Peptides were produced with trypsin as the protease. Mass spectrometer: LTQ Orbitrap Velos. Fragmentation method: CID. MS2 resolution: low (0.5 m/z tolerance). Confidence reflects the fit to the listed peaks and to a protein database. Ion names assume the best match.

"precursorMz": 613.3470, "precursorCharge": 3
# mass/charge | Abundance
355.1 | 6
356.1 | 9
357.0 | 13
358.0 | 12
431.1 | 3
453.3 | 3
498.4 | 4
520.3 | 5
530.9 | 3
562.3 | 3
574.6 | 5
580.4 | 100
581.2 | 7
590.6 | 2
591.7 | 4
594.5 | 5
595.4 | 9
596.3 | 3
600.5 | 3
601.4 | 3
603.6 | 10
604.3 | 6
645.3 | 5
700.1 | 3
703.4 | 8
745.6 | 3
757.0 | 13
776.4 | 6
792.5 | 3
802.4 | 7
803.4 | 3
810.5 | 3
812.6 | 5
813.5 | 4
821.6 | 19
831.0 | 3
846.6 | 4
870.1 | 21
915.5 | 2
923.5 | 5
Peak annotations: y16+++ = 580.4, y13++ = 700.1, y6+ = 703.4, y14++ = 757.0, y7+ = 802.4, y7+ 13C = 803.4, b8+ = 810.5, y15++ = 821.6, b16++ = 846.6, y16++ = 870.1, y8+ = 915.5, b9+ = 923.5
Peptide call: VPENGVLTILVSPEKDK 99%
PTMs: none
Formula: C82H140N20O27
Theoretical neutral mass: 1837.0197 Da
Error: -0.3 ppm
Residues whose order the peaks leave open: G5-T8, S12-D16